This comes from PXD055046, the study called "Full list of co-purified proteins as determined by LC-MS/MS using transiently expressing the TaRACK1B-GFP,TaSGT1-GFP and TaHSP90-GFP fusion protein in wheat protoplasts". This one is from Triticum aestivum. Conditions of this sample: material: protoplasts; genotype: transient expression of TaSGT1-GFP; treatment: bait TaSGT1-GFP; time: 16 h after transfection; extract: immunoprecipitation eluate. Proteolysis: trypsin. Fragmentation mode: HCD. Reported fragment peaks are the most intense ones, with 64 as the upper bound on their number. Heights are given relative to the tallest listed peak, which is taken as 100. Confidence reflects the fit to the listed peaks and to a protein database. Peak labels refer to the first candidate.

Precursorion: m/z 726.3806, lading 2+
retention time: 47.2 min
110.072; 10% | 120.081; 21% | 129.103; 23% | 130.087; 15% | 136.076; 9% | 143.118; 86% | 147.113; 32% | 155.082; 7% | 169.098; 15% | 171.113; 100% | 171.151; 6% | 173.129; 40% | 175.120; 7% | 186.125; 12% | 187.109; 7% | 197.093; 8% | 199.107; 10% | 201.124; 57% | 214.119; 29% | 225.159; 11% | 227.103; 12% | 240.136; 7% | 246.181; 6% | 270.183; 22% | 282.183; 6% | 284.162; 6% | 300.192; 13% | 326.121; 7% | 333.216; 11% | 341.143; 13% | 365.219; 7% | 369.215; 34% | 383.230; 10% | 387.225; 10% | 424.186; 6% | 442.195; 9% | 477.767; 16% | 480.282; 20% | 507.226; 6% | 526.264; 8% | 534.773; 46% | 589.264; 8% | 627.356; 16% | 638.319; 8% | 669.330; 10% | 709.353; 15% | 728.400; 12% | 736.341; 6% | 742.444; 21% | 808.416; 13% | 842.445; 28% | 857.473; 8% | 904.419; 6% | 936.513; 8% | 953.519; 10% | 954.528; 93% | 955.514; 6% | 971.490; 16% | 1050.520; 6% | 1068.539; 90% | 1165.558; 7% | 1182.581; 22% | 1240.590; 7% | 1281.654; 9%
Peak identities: 171.113 = b2, 1068.539 = y9, 143.118 = a2, 534.773 = y9(2+), 147.113 = y1, 214.119 = int(VN), 842.445 = y7, 129.103 = y1-H2O, 1182.581 = y10, 270.183 = b3, 120.081 = imm F, 480.282 = y4, 971.490 = y8, 627.356 = y5, 169.098 = int(SV-H2O), 130.087 = y1-NH3, 186.125 = int(VN-CO), 227.103 = int(PE), 728.400 = y6, 333.216 = y3, 199.107 = int(PE-CO), 442.195 = int(PENT), 1281.654 = y11, 526.264 = y9-NH3(2+), 589.264 = int(PENTF), 187.109 = int(SV), 1165.558 = y10-NH3, 1050.520 = y9-H2O, 246.181 = y2
Call: AVVNPENTFFSVK
Conf.: confident, 99%
Alternatives: none
PTMs: none; Molecular formula: C67H102N16O20; Observed mass: 1450.747 Da; Specificity: one end was not made by the enzyme; Order taken from the database: A1-V2